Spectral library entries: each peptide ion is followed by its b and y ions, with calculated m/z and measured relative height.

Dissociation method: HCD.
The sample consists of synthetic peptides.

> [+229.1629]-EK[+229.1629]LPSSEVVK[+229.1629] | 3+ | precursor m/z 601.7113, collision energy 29
<pre>
[358.739,22%] "b2 2+"
[376.276,22%] "y1"
[415.281,89%] "b3 2+"
[475.344,44%] "y2"
[487.790,11%] "y7 2+"
[507.323,33%] "b5 2+"
[550.839,22%] "b6 2+"
[574.413,33%] "y3"
[615.361,100%] "b7 2+"
[664.895,89%] "b8 2+"
[703.455,11%] "y4"
[714.429,44%] "b9 2+"
[722.961,22%] "y9 2+"
[790.487,11%] "y5"
[829.555,11%] "b3"
[974.572,56%] "y7"
</pre>

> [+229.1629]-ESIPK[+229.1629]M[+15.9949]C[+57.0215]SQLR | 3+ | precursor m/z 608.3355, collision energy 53
<pre>
[175.119,73%] "y1"
[288.203,9%] "y2"
[359.213,64%] "b1"
[416.262,7%] "y3"
[446.245,100%] "b2"
[503.294,23%] "y4"
[507.323,12%] "b5 2+"
[559.329,35%] "b3"
[656.382,2%] "b4"
[663.324,7%] "y5"
</pre>

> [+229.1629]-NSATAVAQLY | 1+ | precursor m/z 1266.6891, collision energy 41
<pre>
[182.081,2%] "y1"
[344.213,38%] "b1"
[431.245,50%] "b2"
[502.282,58%] "b3"
[603.330,100%] "b4"
[674.367,81%] "b5"
[773.435,29%] "b6"
[844.473,13%] "b7"
[972.531,3%] "b8"
</pre>

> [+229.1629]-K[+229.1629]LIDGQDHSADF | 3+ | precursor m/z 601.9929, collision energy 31
<pre>
[166.086,5%] "y1"
[281.113,15%] "y2"
[350.760,7%] "b2 2+"
[407.302,12%] "b3 2+"
[464.815,37%] "b4 2+"
[557.355,15%] "b6 2+"
[576.241,5%] "y5"
[614.869,100%] "b7 2+"
[683.398,29%] "b8 2+"
[726.914,5%] "b9 2+"
[819.946,2%] "b11 2+"
[876.348,2%] "y8"
</pre>

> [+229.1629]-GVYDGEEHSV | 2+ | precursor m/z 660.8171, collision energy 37
<pre>
[118.086,2%] "y1"
[205.118,7%] "y2"
[287.192,8%] "b1"
[342.177,29%] "y3"
[386.260,25%] "b2"
[471.220,4%] "y4"
[549.323,17%] "b3"
[558.762,40%] "b8 2+"
[602.278,24%] "b9 2+"
[657.284,5%] "y6"
[664.350,59%] "b4"
[721.372,21%] "b5"
[850.414,67%] "b6"
[979.457,100%] "b7"
</pre>

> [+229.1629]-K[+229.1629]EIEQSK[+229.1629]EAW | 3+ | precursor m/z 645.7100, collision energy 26
<pre>
[205.097,16%] "y1"
[276.134,8%] "y2"
[294.218,8%] "b1 2+"
[358.739,68%] "b2 2+"
[415.281,60%] "b3 2+"
[479.802,100%] "b4 2+"
[543.832,64%] "b5 2+"
[587.348,28%] "b6 2+"
[762.435,16%] "y4"
[765.977,8%] "b7 2+"
[829.555,8%] "b3"
[830.498,16%] "b8 2+"
[849.467,32%] "y5"
[866.016,20%] "b9 2+"
[958.597,4%] "b4"
[977.525,32%] "y6"
[1106.568,32%] "y7"
[1219.652,16%] "y8"
</pre>

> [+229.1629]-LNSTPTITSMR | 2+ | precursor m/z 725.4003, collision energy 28
<pre>
[175.119,72%] "y1"
[306.159,9%] "y2"
[343.254,100%] "b1"
[393.191,9%] "y3"
[457.297,44%] "b2"
[494.239,14%] "y4"
[544.329,30%] "b3"
[645.377,91%] "b4"
[805.424,79%] "y7"
[843.477,33%] "b6"
[956.561,44%] "b7"
[993.503,35%] "y9"
[1057.609,28%] "b8"
[1107.546,98%] "y10"
[1144.641,19%] "b9"
[1275.682,26%] "b10"
</pre>

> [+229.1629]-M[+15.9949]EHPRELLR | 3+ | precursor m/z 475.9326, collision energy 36
<pre>
[175.119,100%] "y1"
[288.203,6%] "y2"
[322.157,2%] "b3 2+"
[343.719,2%] "y5 2+"
[377.206,3%] "b1"
[392.245,47%] "y6 2+"
[401.287,17%] "y3"
[448.734,1%] "b5 2+"
[460.775,89%] "y7 2+"
[506.248,12%] "b2"
[513.255,3%] "b6 2+"
[525.296,42%] "y8 2+"
[530.330,31%] "y4"
[569.797,6%] "b7 2+"
[643.307,6%] "b3"
[686.431,1%] "y5"
[783.484,4%] "y6"
[1049.585,2%] "y8"
</pre>